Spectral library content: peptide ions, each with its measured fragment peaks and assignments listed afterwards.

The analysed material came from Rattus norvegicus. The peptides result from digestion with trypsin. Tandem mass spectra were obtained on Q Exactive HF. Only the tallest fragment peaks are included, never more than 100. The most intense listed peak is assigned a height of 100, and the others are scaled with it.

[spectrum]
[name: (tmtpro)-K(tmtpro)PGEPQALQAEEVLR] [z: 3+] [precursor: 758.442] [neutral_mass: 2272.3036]
Ion m/z	norm. int.	Annotation
175.119	7	y1
226.118	2	PQ internal
230.170	4
232.177	2
233.180	3
271.176	1	y2-17
284.124	1	PGE internal
288.203	1	y2
297.156	2	PQA internal
305.214	5	tag ion
322.241	2
323.225	2
387.271	3	y3
388.290	3
404.283	1
451.320	2
508.355	1
516.314	4	y4
546.358	1
576.381	5
577.381	12
580.392	5
581.393	9
605.378	1
607.383	1
645.358	2	y5
645.429	2
693.356	2
709.522	6	a1
716.393	7	y6
737.517	23	b1
824.483	2
827.429	2	y7-17
844.452	9	y7
859.497	2
860.497	5
863.508	2
864.512	3
891.591	2	b3
957.537	9	y8
992.639	6	a4
1019.631	4
1020.633	20	b4
1028.574	12	y9
1085.610	1
1113.558	1
1117.689	2	b5
1139.605	1	y10-17
1156.634	4	y10
1217.751	3	a6
1236.661	2	y11-17
1245.745	10	b6
1253.685	44	y11
1316.782	12	b7
1355.696	7
1359.707	5
1364.718	1	y12-18
1382.727	2	y12
1429.866	8	b8
1439.748	3	y13
1494.776	1
1519.778	4	y14-17
1536.802	65	y14
1557.924	5	b9
1628.961	4	b10
1758.005	3	b11
1887.021	1
1887.046	4	b12
1935.016	2
1942.047	2
1952.041	13
1959.063	10
1969.104	5	b13-17
1980.033	1
1986.119	1	b13
1987.055	2
2043.147	3
2095.153	5
2099.165	7
2113.177	73
2117.190	45
2142.176	6
2255.293	7
2273.312	100	precursor
Confidence: 99%

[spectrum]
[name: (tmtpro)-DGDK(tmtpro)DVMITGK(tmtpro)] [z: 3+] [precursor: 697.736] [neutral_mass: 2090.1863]
Ion m/z	norm. int.	Annotation
110.071	5
179.170	2
230.170	12
232.177	4
233.180	8
305.214	8	tag ion
323.225	4
347.203	2
348.256	2
388.288	3
420.241	11	b1
448.250	3
451.320	9	y1
508.341	15	y2
592.290	12	b3
609.389	28	y3
676.412	3
677.415	9
718.424	2
719.426	8
722.473	14	y4
778.443	1	K(tmtpro)DVM internal
795.457	2
853.513	13	y5
864.456	2
867.464	1
952.583	12	y6
978.482	3
979.479	4
981.492	2
982.037	2
982.487	2
983.496	5
1050.558	2
1067.610	3	y7
1077.549	4
1081.562	6
1093.730	3
1132.591	1
1138.618	4
1139.618	34	b5
1163.765	6
1208.589	5
1210.692	2	a6
1212.601	9
1234.698	5
1238.687	19	b6
1238.702	8
1273.828	2
1293.677	2
1297.692	2
1301.825	3
1321.672	5
1325.684	6
1338.774	3
1341.731	5	a7
1342.787	5
1351.682	2
1369.728	35	b7
1394.831	20
1422.721	1
1425.732	3
1430.868	4
1454.817	4	a8
1482.812	15	b8
1499.911	10	y8
1510.822	5
1514.834	5
1539.845	2
1559.913	5
1565.849	2	b9-18
1583.865	8	b9
1625.846	2
1629.861	3
1640.879	3	b10
1657.887	3
1671.959	12	y10
1688.972	2
1697.881	3
1704.905	4
1751.897	4
1757.918	2
1761.932	2
1767.918	5
1769.918	17
1774.942	3
1775.940	9
1778.949	6
1786.986	7
1859.021	6
1862.030	6
1871.032	1
1886.039	2
1890.042	2
1912.037	8
1916.052	11
1930.055	83
1933.064	100
2072.180	3
2090.190	89
Confidence: 99%